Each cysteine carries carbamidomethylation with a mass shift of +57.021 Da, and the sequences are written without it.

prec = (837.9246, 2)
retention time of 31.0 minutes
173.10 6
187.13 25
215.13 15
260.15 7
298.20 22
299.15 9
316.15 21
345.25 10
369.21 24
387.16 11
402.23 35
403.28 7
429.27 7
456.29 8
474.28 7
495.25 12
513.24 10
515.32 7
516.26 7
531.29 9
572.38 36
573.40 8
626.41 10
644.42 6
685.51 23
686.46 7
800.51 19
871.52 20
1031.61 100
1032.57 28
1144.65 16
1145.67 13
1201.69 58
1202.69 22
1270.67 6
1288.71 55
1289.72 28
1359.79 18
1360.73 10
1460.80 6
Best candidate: DVTASGICADIGLGPTK
Probability correct: 0.99
Could also be: none
Modifications: only the fixed ones
Calculated monoisotopic mass: 1673.8294 Da
Backbone bonds with an ion: 13 of 16
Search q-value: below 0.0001
Protein's organism: Nitrosopumilus maritimus
Neutral mass: 1673.835 Da
Residues whose order the peaks leave open: D1-V2, P15-K17
What each peak is:
mz,ion
1031.61,y(10)
1201.69,y(12)
1288.71,y(13)
572.38,y(6)
402.23,y(4)
1032.57,y(10) isotope
1289.72,y(13) isotope
187.13,a(2)
369.21,b(4)-H2O
685.51,y(7)
1202.69,y(12) isotope
298.20,b(3)-H2O
316.15,b(3)
871.52,y(9)
800.51,y(8)
1359.79,y(14)
1144.65,y(11)
215.13,b(2)
1145.67,y(11) isotope
387.16,b(4)
513.24,b(6)-H2O
1360.73,y(14) isotope
626.41,b(7)-H2O
345.25,y(3)
531.29,b(6)
573.40,y(6) isotope
456.29,b(5)-H2O
474.28,b(5)
403.28,y(4) isotope
686.46,y(7) isotope
515.32,y(5)
1460.80,y(15)
1270.67,y(13)-H2O
644.42,b(7)

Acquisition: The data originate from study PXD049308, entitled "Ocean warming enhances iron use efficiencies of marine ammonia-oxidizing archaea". The sample was prepared from Nitrosopumilus maritimus SCM1. Conditions of this sample: strain: SCM1; material: whole cells; medium: trace metal clean medium with 1 mM ammonia. The protein sample was treated with trypsin for digestion. Instrument | Orbitrap Fusion. Low-resolution MS/MS; allow 0.5 m/z on fragment masses.